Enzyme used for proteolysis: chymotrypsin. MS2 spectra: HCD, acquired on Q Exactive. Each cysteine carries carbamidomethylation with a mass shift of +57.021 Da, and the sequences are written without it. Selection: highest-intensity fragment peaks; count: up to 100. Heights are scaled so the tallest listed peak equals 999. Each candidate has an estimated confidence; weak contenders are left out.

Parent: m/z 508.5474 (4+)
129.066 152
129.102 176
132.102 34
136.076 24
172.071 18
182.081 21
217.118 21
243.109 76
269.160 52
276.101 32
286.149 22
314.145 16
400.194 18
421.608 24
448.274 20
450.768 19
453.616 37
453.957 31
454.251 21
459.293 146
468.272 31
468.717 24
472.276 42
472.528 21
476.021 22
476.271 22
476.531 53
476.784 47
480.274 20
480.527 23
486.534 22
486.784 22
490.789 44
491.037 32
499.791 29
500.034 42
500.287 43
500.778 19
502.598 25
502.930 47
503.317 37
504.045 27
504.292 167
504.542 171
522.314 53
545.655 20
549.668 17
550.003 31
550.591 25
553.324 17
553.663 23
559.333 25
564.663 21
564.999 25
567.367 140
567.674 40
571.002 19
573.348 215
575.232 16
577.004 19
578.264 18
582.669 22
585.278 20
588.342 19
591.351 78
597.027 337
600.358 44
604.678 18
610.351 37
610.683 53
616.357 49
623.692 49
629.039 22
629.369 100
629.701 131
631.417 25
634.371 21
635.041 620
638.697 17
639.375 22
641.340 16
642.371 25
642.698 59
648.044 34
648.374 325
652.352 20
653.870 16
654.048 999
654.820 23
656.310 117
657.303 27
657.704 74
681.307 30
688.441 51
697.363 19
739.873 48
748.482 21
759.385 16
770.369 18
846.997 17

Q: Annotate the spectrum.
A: 132.10: y1 +L; 269.16: y2 +H; 522.31: y4 +PR; 748.48: y6 +II; 503.32: y8(2+) +TR; 567.37: y9(2+) +K; 631.42: y10(2+) +K; 688.44: y11(2+) +N; 459.29: y11(3+); 549.67: y13(3+) +RD; 573.35: y14(3+) +A; 597.03: y15(3+) +A; 635.04: y16(3+) +N; 476.53: y16(4+); 654.05: y17(3+) +G; 490.79: y17(4+); 129.07: b2 +AG; 243.11: b3 +N; 314.15: b4 +A; 656.31: b7 +ARD; 588.34: b16(3+); 286.15: a4; 504.05: prec-H2O(4+); 504.29: prec-NH3(4+); 172.07: internal-GN; 476.78: y16(4+) iso1; 491.04: y17(4+) iso1; 504.54: prec-NH3(4+) iso1; 550.00: y13(3+) iso1

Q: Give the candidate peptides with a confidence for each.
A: AGNAARDNKKTRIIPRHL
Reliability: 99%